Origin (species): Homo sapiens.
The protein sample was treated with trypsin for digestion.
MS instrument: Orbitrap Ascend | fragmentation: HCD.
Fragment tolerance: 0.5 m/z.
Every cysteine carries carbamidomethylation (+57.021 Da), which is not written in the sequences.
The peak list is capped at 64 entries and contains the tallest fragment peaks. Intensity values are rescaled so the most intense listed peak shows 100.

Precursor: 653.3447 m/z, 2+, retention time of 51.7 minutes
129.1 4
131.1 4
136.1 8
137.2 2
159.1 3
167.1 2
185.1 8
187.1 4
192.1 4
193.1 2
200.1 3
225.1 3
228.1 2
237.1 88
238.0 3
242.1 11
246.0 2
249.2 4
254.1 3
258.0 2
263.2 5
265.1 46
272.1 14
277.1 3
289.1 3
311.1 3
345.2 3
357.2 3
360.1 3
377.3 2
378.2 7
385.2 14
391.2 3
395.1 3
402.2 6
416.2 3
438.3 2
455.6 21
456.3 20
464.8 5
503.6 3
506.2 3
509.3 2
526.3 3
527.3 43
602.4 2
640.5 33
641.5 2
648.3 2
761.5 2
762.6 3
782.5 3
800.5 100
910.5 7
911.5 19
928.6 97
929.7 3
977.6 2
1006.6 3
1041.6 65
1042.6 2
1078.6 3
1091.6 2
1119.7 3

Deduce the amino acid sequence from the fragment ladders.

Converting the precursor at m/z 653.3447 (2+) to neutral mass gives 1304.675 Da.

y series, C-terminal residue first, counted from water plus a proton (19.018):
y? 185.1: +166.1 = a gap, left open
y? 272.1: +87.0 = S
y? 385.2: +113.1 = L/I
y? 456.3: +71.1 = A
y? 527.3: +71.0 = A
y? 640.5: +113.2 = L/I
y? 800.5: +160.0 = C(+57.02)
y? 928.6: +128.1 = K/Q
y? 1041.6: +113.0 = L/I
Whole peptide (MH+) minus the last y ion: 264.1 = possibly T + Y (order not shown)

Starting from a proton (1.007), the b series reads from the N-terminus:
b2 265.1: +264.1 = possibly T + Y (order not shown)
b3 378.2: +113.1 = L/I
b4 506.2: +128.0 = K/Q

So far the sequence reads <264.1>L(K/Q)CLAALS<166.1>, with masses in place of the unread parts. Read L as L or I.

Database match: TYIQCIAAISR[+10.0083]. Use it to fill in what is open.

The gap of 264.1 is TY, calculated 264.111.
The gap of 166.1 is R[+10.0083], calculated 166.109.
The whole peptide comes to 1304.679 Da, against 1304.675 measured.

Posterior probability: 99%
Identified fragments: 185.1 y1, 272.1 y2, 385.2 y3, 456.3 y4, 527.3 y5, 640.5 y6, 800.5 y7, 928.6 y8, 464.8 y8++, 1041.6 y9, 265.1 b2, 378.2 b3, 506.2 b4, 167.1 y1-H2O, 254.1 y2-H2O, 438.3 y4-H2O, 509.3 y5-H2O, 910.5 y8-H2O, 911.5 y8-NH3, 455.6 y8-H2O++, 648.3 b5-H2O, 237.1 a2, 136.1 imm(Y), 641.5 y6 13C, 929.7 y8 13C, 1042.6 y9 13C